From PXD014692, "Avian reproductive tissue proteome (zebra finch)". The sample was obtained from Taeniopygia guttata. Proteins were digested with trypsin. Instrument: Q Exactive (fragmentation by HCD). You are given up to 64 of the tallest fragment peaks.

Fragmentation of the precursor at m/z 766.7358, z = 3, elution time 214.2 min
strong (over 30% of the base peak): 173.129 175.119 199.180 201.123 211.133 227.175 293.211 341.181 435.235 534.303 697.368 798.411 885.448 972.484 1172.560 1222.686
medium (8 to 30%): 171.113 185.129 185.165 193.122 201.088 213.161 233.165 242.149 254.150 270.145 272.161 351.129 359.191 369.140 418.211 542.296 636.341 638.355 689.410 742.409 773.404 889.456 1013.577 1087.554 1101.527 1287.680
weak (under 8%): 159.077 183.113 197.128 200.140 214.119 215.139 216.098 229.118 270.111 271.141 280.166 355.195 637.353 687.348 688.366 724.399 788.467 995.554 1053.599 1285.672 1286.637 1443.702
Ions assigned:
  159.077 int. SA
  171.113 int. LG
  173.129 a_2
  175.119 y_1
  183.113 b_2-H2O
  185.129 int. AL
  185.165 int. VI-CO
  197.128 int. VP
  201.088 int. AE
  201.123 b_2
  213.161 int. VI
  214.119 int. NV
  242.149 int. ALG
  254.150 int. LSA-H2O
  270.145 b_3-H2O
  271.141 int. GNV
  272.161 int. LSA
  341.181 b_4-H2O
  359.191 b_4
  418.211 y_3-NH3
  435.235 y_3
  534.303 y_4
  697.368 y_5
  724.399 b_8-H2O
  742.409 b_8
  798.411 y_6
  885.448 y_7
  972.484 y_8
  995.554 b_11-H2O
  1101.527 y_9
  1172.560 y_10
  1443.702 y_13
Top candidate: SLSALGNVISALAESSTYVPYR (confidence 99%)
Mods: none
Elemental formula: C102H164N26O34
Theoretical neutral mass: 2297.1903 Da
Precursor mass error: -2.1 ppm
Protein: Kinesin-like protein (KIF5B, H0YRX2)
Taxon: Taeniopygia guttata
Observed mass: 2297.186 Da